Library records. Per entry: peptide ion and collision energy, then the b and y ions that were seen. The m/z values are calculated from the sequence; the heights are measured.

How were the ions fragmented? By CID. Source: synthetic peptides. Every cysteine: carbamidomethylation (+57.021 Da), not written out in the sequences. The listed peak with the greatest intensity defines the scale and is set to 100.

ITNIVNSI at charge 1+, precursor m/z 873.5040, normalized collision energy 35
329.182 3 b3
333.177 4 y3
432.245 5 y4
442.266 10 b4
541.334 100 b5
655.377 49 b6
742.409 83 b7
760.420 5 y7

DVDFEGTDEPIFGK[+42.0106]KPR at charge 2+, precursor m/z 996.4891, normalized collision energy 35
330.130 4 b3
400.267 8 y3
477.198 3 b4
492.803 5 y8++
557.324 4 y9++
570.372 5 y4
606.241 8 b5
614.838 1 y10++
627.394 33 y5
663.262 4 b6
665.362 5 y11++
693.872 27 y12++
758.394 10 y13++
764.310 6 b7
774.462 38 y6
831.928 80 y14++
860.907 9 b15++
879.337 9 b8
887.546 6 y7
889.441 23 y15++
909.433 1 b16++
938.976 40 y16++
984.599 100 y8
1008.379 6 b9
1113.641 79 y9
1218.516 5 b11
1228.668 26 y10
1329.716 11 y11
1365.584 4 b12
1386.738 39 y12
1422.606 1 b13
1515.780 10 y13
1592.712 5 b14
1662.849 1 y14
1720.807 2 b15
1777.875 1 y15

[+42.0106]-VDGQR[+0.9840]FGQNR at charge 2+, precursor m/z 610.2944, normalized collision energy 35
175.119 3 y1
257.113 4 b2
289.162 32 y2
300.143 2 b5++
314.135 9 b3
389.701 3 y6++
402.188 2 b7++
417.220 17 y3
442.193 26 b4
453.731 6 y7++
466.217 2 b8++
474.242 90 y4
482.241 26 y8++
523.239 7 b9++
539.755 100 y9++
599.278 33 b5
621.310 94 y5
746.347 50 b6
778.395 27 y6
803.368 11 b7
906.454 4 y7
931.427 23 b8
963.476 4 y8
1045.470 12 b9
1078.502 1 y9

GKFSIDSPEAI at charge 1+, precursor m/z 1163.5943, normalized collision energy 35
420.224 5 b4
429.234 10 y4
516.266 7 y5
533.308 13 b5
631.293 3 y6
648.335 37 b6
735.367 43 b7
744.377 2 y7
831.409 4 y8
832.420 6 b8
961.463 27 b9
978.478 8 y9
1032.500 100 b10

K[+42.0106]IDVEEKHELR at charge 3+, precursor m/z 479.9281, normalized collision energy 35
175.119 2 y1
277.656 15 y4++
284.197 8 b2
288.203 12 y2
314.171 2 b5++
341.703 5 y5++
399.224 6 b3
406.225 9 y6++
417.246 5 y3
470.746 32 y7++
498.292 3 b4
511.269 1 b8++
520.280 12 y8++
554.305 14 y4
575.791 11 b9++
577.794 100 y9++
627.335 4 b5
634.336 15 y10++
756.377 4 b6
811.442 1 y6
884.472 1 b7

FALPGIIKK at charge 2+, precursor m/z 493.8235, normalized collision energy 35
147.113 2 y1
219.113 39 b2
275.208 2 y2
328.229 9 y6++
332.197 12 b3
384.771 37 y7++
388.292 3 y3
420.771 6 b8++
429.250 4 b4
486.271 2 b5
558.397 5 y5
599.355 3 b6
655.450 100 y6
712.439 6 b7
768.534 19 y7
839.571 5 y8
840.534 5 b8

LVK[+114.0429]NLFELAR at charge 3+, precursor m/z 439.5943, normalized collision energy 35
175.119 4 y1
213.160 10 b2
228.152 2 b3++
244.645 2 y4++
246.156 11 y2
318.179 21 y5++
341.716 14 b5++
359.240 41 y3
374.721 2 y6++
415.250 30 b6++
455.298 2 b3
479.771 23 b7++
488.283 100 y4
536.313 6 b8++
552.812 79 y8++
569.341 4 b4
571.832 1 b9++
602.346 14 y9++
635.351 21 y5
682.425 18 b5
829.493 4 b6
958.536 1 b7

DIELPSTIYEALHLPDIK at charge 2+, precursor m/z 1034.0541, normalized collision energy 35
358.161 15 b3
375.224 2 y3
471.245 7 b4
472.277 34 y4
568.298 2 b5
585.361 13 y5
706.893 1 y12++
722.420 19 y6
750.409 2 y13++
756.377 4 b7
798.935 86 y14++
835.504 11 y7
846.946 7 b15++
855.477 35 y15++
869.461 7 b8
904.459 3 b16++
906.541 15 y8
919.999 7 y16++
961.001 3 b17++
976.541 24 y17++
1161.567 3 b10
1198.647 39 y10
1232.604 4 b11
1311.731 13 y11
1345.689 5 b12
1412.778 5 y12
1482.747 14 b13
1499.810 5 y13
1595.832 33 b14
1596.863 100 y14
1692.884 4 b15
1709.947 2 y15
1807.911 18 b16
1920.995 2 b17

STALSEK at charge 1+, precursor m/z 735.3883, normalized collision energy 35
260.124 13 b3
276.155 18 y2
363.187 100 y3
373.208 23 b4
460.240 14 b5
476.271 60 y4
547.309 62 y5
589.283 35 b6
648.356 11 y6

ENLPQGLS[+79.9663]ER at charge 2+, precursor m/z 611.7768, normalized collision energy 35
175.119 2 y1
244.093 13 b2
304.162 5 y2
357.177 13 b3
385.166 15 y6++
433.692 100 y7++
454.230 2 b4
471.160 31 y3
490.234 16 y8++
547.255 6 y9++
582.288 8 b5
584.244 18 y4
639.310 2 b6
641.265 21 y5
752.394 10 b7
769.324 4 y6
866.377 59 y7
979.461 6 y8
1048.435 1 b9

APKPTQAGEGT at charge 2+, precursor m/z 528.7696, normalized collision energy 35
169.097 14 b2
177.087 14 y2
297.192 86 b3
306.130 9 y3
347.698 9 b7++
363.151 9 y4
376.208 23 b8++
394.245 5 b4
434.188 18 y5
440.730 27 b9++
469.241 86 b10++
493.251 14 y10++
562.247 9 y6
623.351 59 b6
663.294 14 y7
694.388 45 b7
751.410 50 b8
760.347 100 y8
880.452 73 b9
888.442 23 y9
937.474 14 b10